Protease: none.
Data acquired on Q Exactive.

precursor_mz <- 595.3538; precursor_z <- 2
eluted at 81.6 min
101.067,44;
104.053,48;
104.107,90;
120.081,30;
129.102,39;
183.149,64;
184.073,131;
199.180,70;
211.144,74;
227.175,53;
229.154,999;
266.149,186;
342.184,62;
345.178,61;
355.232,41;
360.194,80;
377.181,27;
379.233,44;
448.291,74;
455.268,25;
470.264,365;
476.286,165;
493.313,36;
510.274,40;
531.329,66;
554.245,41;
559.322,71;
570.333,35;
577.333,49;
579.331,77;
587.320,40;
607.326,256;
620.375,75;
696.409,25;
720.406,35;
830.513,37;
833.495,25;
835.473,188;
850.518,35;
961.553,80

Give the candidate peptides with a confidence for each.
LLQPPAPIMPL, probability 0.99

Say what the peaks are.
[(229.154, "y2"), (360.194, "y3"), (570.333, "y5"), (835.473, "y8"), (227.175, "b2"), (355.232, "b3"), (620.375, "b6"), (830.513, "b8"), (961.553, "b9"), (211.144, "y2-H2O"), (342.184, "y3-H2O"), (455.268, "y4-H2O"), (531.329, "b5-H2O"), (199.180, "a2"), (266.149, "int(PPA)"), (379.233, "int(PAPI)"), (476.286, "int(PPAPI)"), (510.274, "int(PAPIM)"), (607.326, "int(PPAPIM)"), (104.053, "imm. M")]

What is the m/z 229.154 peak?
You are looking at y2 at m/z 229.154, which corresponds to the last 2 residues (PL), charge 1+.

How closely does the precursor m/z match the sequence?
Computed m/z 595.3543, giving -0.8 ppm error.